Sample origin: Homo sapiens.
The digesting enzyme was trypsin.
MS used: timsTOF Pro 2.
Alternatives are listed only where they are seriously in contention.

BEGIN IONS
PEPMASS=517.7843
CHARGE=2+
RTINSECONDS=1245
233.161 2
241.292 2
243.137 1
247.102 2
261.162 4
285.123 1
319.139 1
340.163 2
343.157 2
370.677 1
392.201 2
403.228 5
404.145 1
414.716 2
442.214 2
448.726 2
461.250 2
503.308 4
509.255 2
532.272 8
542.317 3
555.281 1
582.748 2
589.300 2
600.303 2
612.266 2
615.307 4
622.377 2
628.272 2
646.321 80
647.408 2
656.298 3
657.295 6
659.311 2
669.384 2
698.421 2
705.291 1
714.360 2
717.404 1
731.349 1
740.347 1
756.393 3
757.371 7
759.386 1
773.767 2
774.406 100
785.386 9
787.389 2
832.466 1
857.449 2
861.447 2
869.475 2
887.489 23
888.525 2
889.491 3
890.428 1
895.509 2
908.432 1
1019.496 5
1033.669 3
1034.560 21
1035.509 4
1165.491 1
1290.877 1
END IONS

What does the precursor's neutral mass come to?
Evaluating 2 × (m/z − 1.00728) gives 1033.554 Da.

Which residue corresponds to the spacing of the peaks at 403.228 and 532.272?
For a gap of 129.044, the match is glutamate (E), with residue mass 129.043.

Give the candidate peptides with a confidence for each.
FLKNEVER (confident)

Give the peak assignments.
y3 at 403.228 | y4 at 532.272 | y5 at 646.321 | y6 at 774.406 | y7 at 887.489 | b2 at 261.162 | y6-H2O at 756.393 | y6-NH3 at 757.371 | y7-H2O at 869.475 | b5-NH3 at 615.307 | a2 at 233.161 | parent at 1034.560

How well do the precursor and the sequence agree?
Computed m/z 517.7851, giving -1.5 ppm error.

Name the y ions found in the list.
y3, y4, y5, y6 and y7.